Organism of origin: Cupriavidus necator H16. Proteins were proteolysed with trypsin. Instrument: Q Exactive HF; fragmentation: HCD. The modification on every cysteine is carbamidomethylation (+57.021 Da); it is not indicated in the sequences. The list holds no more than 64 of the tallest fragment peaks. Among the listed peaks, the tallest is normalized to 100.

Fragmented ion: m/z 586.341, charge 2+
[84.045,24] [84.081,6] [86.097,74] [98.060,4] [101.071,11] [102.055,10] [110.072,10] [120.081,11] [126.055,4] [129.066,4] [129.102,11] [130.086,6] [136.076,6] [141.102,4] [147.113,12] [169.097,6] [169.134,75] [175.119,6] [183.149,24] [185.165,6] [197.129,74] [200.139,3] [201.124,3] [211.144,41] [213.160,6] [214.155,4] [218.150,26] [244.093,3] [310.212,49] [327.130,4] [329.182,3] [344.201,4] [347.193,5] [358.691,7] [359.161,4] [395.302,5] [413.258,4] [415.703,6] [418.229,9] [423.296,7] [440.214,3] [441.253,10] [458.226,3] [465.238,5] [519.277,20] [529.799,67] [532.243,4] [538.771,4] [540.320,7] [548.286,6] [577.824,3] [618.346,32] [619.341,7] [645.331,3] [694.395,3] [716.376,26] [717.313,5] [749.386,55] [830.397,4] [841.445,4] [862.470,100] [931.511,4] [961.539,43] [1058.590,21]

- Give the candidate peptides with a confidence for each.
  * IPVLMVTAEAK (99%)

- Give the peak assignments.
  147.11 (y1+), 218.15 (y2+), 347.19 (y3+), 418.23 (y4+), 519.28 (y5+), 618.35 (y6+), 749.39 (y7+), 862.47 (y8+), 961.54 (y9+), 1058.59 (y10+), 529.80 (y10++), 211.14 (b2+), 310.21 (b3+), 423.30 (b4+), 129.10 (y1-H2O+), 130.09 (y1-NH3+), 200.14 (y2-H2O+), 201.12 (y2-NH3+), 329.18 (y3-H2O+), 183.15 (a2+), 395.30 (a4+), 577.82 (prec-NH3++), 169.13 (int. PV-CO), 185.17 (int. VL-CO), 197.13 (int. PV), 213.16 (int. VL), 344.20 (int. VLM), 441.25 (int. PVLM), 540.32 (int. PVLMV), 84.05 (immonium E-H2O), 84.08 (immonium K-NH3), 86.10 (immonium L/I), 102.06 (immonium E)
Further peaks fit a co-eluting peptide: MRHYEIVFIVHPDQSEQVPAMIER, 5+, precursor 585.70. Ions: 175.12 (y1+), 548.29 (y4+), 716.38 (y6+), 717.31 (b5+), 830.40 (b6+)